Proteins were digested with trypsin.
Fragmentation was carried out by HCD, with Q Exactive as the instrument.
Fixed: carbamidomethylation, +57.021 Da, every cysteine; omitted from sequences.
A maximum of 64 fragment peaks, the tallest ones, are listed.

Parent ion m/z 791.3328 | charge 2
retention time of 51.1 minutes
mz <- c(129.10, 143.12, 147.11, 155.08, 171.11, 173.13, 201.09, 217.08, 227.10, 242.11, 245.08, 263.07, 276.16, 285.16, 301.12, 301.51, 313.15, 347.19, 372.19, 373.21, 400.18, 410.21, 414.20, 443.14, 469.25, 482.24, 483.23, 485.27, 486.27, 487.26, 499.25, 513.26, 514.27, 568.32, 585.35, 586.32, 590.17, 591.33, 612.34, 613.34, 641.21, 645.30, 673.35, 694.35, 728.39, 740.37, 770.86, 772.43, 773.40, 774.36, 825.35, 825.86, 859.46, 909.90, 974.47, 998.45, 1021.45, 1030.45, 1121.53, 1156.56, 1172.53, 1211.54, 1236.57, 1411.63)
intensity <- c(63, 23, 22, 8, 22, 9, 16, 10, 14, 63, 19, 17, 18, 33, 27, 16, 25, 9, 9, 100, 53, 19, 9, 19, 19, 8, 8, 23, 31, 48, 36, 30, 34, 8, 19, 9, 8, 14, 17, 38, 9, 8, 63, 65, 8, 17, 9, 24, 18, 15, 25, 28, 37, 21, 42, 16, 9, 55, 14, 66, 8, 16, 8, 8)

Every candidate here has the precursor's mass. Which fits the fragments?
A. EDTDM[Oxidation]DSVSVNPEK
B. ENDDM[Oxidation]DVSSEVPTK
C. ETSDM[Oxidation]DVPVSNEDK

A, i.e. EDTDM[Oxidation]DSVSVNPEK.

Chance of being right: 99%
Annotated peaks:
* 373.21 = y3
* 129.10 = y1-H2O
* 673.35 = y6
* 487.26 = y4
* 859.46 = y8
* 772.43 = y7
* 147.11 = y1
* 245.08 = b2
* 443.14 = b4-H2O
* 276.16 = y2
* 1121.53 = y10
* 217.08 = a2
* 586.32 = y5
* 590.17 = b5-H2O